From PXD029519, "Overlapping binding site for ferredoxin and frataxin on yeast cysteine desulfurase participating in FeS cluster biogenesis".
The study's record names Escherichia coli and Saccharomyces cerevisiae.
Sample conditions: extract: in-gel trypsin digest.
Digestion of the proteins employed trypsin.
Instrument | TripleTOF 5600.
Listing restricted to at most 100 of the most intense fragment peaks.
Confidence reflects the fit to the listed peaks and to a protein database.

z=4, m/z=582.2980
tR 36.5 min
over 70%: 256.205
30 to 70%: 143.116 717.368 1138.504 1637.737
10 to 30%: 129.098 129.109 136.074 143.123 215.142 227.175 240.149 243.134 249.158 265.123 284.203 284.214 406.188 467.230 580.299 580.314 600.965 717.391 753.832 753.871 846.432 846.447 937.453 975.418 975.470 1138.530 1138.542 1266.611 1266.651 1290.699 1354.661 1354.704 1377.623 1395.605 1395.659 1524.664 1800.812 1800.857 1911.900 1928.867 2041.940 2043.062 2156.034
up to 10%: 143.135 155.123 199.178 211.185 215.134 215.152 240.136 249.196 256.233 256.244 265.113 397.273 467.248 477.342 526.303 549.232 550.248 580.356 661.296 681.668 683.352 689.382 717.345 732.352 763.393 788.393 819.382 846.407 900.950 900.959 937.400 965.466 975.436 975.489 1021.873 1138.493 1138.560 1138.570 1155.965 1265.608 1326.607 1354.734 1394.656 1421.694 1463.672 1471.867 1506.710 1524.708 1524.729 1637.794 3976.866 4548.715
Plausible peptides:
1. [Carbamidomethyl]-LLLEYLEEKYEEHLYER (confidence 55%)
2. LLLE[Carbamidomethyl]YLEEKYEEHLYER (confidence 25%)
Localization is not certain.
Assignments (best match):
136.07,imm Y
143.12,a1
256.21,a2
397.27,b3
467.23,y3
580.31,y4
681.67,y15³⁺
689.38,b5
717.37,y5
753.83,y11-H2O²⁺
819.38,y12²⁺
846.41,y6
965.47,y14²⁺
975.47,y7
1138.50,y8
1266.61,y9
1377.62,y10-H2O
1395.66,y10
1506.71,y11-H2O
1524.71,y11
1637.79,y12
1800.86,y13
1911.90,y14-H2O
2156.03,y16